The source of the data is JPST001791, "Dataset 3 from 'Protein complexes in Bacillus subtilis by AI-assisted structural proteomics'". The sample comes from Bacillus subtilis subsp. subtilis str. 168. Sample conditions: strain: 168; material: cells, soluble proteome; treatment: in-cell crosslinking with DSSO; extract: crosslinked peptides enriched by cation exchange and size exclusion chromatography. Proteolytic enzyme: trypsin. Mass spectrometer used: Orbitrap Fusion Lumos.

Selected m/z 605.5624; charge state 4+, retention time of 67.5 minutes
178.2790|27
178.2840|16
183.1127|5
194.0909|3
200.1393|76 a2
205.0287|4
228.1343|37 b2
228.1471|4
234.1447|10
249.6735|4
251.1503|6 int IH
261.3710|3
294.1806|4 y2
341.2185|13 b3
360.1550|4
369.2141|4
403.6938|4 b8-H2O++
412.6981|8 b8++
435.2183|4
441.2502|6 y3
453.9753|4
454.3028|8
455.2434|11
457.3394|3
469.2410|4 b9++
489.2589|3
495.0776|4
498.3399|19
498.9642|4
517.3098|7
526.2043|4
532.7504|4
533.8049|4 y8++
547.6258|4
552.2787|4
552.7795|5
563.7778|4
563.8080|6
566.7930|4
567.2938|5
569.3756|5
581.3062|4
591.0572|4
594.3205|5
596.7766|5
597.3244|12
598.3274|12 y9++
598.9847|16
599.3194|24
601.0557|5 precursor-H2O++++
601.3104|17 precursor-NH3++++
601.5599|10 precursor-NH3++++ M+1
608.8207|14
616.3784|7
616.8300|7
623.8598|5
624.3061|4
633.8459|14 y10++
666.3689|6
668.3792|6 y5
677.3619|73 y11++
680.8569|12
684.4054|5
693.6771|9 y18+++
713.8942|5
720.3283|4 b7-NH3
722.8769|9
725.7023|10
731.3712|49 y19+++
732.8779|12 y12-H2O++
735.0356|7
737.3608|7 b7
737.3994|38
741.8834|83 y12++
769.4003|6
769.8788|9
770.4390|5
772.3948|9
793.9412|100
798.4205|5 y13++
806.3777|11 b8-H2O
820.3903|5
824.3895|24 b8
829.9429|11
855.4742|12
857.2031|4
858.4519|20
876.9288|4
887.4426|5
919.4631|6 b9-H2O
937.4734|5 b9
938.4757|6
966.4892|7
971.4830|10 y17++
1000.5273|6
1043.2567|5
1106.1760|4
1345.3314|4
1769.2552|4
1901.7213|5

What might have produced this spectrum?
#1 NIIHGSDSLESAEREINIFFK: very strong

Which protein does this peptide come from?
Nucleoside diphosphate kinase (ndk, P31103), residues 113 to 133.

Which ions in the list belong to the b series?
b2, b3, b7, b8 and b9.